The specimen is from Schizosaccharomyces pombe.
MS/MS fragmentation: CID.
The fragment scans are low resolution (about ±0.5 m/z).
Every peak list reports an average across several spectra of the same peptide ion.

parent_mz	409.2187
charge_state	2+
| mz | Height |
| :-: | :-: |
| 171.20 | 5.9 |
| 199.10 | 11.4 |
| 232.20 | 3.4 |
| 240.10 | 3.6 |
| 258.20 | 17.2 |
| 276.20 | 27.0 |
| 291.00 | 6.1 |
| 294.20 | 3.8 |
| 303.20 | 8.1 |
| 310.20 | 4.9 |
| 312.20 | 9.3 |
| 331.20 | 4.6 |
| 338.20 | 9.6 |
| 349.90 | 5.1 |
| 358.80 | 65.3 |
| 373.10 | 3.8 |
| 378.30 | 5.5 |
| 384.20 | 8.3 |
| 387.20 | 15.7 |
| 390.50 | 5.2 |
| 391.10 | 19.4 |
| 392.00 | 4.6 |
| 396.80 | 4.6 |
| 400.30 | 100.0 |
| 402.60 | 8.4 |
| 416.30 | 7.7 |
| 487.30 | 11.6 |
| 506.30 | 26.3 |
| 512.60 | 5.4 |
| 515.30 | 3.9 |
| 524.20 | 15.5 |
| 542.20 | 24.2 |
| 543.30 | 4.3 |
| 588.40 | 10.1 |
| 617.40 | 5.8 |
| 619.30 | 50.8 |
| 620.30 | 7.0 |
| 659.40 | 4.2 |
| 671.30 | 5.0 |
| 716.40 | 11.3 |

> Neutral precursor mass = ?
The value is 816.423 Da, the product of (m/z − 1.00728) and 2.

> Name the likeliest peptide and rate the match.
TPLTEEK
Chance of being right: 98%

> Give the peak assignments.
a2 at 171.20, b2 at 199.10, y2-H2O at 258.20, y2 at 276.20, b3-H2O at 294.20, y5^2+ at 310.20, b3 at 312.20, y6^2+ at 358.80, y3-H2O at 387.20, precursor-H2O^2+ at 400.30, y4 at 506.30, b5-H2O at 524.20, b5 at 542.20, b5 iso1 at 543.30, y5 at 619.30, y5 iso1 at 620.30, b6 at 671.30, y6 at 716.40

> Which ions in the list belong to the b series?
b2, b3, b5 and b6.